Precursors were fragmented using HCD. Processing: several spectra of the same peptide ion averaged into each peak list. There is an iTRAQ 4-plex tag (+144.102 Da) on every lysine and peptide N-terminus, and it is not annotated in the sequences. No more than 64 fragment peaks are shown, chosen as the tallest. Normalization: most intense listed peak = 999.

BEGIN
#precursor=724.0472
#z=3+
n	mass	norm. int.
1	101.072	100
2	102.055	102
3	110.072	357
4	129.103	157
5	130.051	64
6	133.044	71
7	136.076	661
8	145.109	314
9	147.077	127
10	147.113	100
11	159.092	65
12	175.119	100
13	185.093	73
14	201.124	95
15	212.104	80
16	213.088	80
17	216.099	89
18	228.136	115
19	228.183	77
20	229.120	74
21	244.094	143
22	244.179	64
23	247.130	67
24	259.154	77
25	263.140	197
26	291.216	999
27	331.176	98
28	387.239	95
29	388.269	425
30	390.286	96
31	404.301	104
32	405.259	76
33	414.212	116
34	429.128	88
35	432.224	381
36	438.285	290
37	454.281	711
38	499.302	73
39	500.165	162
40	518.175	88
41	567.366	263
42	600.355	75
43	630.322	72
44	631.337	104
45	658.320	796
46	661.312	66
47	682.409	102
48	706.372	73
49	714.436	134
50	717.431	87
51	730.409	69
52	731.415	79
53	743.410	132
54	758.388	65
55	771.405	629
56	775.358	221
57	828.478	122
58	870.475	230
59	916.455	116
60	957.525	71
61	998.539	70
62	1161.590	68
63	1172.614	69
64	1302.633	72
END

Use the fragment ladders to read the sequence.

Precursor m/z 724.0472 at 3+ works out to 2169.120 Da neutral mass.

y ions: C-terminus first, starting mass water plus a proton (19.018):
y1 291.216: +272.198 = K(+144.10)
y2 454.281: +163.065 = Y
y3 567.366: +113.085 = L/I
y4 714.436: +147.070 = F
y5 828.478: +114.042 = N
y6 957.525: +129.047 = E
y8 1172.614: +215.089 = a gap consistent with N + T, or Q + S
Gap from the last y ion to MH+: 997.51 = a gap (residues unknown)

The b series goes from the N-terminus, and its starting value is a proton (1.007):
b(n) 331.176: +330.169 = a gap consistent with W, or A + D, or E + G, after taking off the terminal +144.10
b(n) 432.224: +101.048 = T
b(n) 658.320: +226.096 = a gap consistent with E + P
b(n) 771.405: +113.085 = L/I
b(n) 870.475: +99.070 = V
b(n) 998.539: +128.064 = Q

Partial sequence: <gap 330.169>T<gap 226.096>LVQ<gap 215.089>ENFLYK. L is written for L/I.

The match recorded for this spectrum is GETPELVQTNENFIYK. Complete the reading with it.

330.169 Da is [iTRAQ4plex]-GE, whose residues add up to 330.166.
226.096 Da is PE, whose residues add up to 226.095.
215.089 Da is TN, whose residues add up to 215.091.
The peptide's calculated mass is 2169.120 Da.

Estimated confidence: 0.99
Ions assigned: 291.216 (y1); 658.320 (b5); 454.281 (y2); 136.076 (imm(Y)); 771.405 (b6); 432.224 (b3); 145.109 (whole tag); 567.366 (y3); 870.475 (b7); 244.094 (internal NE); 714.436 (y4); 743.410 (a6); 828.478 (y5); 414.212 (b3-H2O); 228.136 (internal VQ); 102.055 (imm(E)); 101.072 (imm(Q)); 331.176 (b2); 216.099 (internal TN); 630.322 (a5); 957.525 (y6); 998.539 (b8); 1172.614 (y8)